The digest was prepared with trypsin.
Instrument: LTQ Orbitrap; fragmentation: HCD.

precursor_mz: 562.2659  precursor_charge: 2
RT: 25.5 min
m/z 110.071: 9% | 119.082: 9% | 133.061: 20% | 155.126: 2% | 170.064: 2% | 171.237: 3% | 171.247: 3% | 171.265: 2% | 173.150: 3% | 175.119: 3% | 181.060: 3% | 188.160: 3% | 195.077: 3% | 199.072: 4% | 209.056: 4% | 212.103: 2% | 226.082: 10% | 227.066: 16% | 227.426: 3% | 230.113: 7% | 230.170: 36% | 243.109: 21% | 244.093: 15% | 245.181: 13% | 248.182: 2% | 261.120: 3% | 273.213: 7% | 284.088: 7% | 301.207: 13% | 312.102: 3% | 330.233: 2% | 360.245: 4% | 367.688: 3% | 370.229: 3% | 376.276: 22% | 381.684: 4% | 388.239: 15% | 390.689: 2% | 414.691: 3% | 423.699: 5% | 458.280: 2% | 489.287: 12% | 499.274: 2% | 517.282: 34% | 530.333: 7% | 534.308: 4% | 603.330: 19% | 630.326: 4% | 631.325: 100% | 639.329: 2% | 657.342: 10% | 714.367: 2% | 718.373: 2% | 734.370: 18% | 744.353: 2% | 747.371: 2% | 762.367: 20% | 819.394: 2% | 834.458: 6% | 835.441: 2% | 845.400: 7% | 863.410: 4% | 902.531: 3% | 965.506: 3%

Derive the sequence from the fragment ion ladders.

Neutral precursor mass: 1122.517 Da, from m/z 562.2659 at charge 2+.

b series | from N-terminus | start H+ (1.007):
b1 301.207: +300.200 = A with the terminal +229.16
b2 388.239: +87.032 = S
b3 517.282: +129.043 = E
b4 631.325: +114.043 = N
b5 762.367: +131.042 = M
b6 863.410: +101.043 = T
From the last b ion to the whole peptide (MH+ - H2O): 242.10 = perhaps N + Q (order unknown)

So far the sequence reads [TMT6plex]-ASENMT{242.10}, with masses in place of the unread parts.

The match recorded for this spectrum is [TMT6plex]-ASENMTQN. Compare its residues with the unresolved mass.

Gap 242.10 -> QN (242.102)
Total: 1122.518 Da calculated, 1122.517 Da from the precursor.

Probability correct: 99%
What each peak is: 133.061 is y1+ | 212.103 is int. TQ-H2O | 230.113 is int. TQ | 230.170 is intact tag | 243.109 is y2-H2O+ | 244.093 is y2-NH3+ | 261.120 is y2+ | 273.213 is a1+ | 301.207 is b1+ | 360.245 is a2+ | 370.229 is b2-H2O+ | 388.239 is b2+ | 489.287 is a3+ | 499.274 is b3-H2O+ | 517.282 is b3+ | 603.330 is a4+ | 631.325 is b4+ | 734.370 is a5+ | 744.353 is b5-H2O+ | 762.367 is b5+ | 845.400 is b6-H2O+ | 863.410 is b6+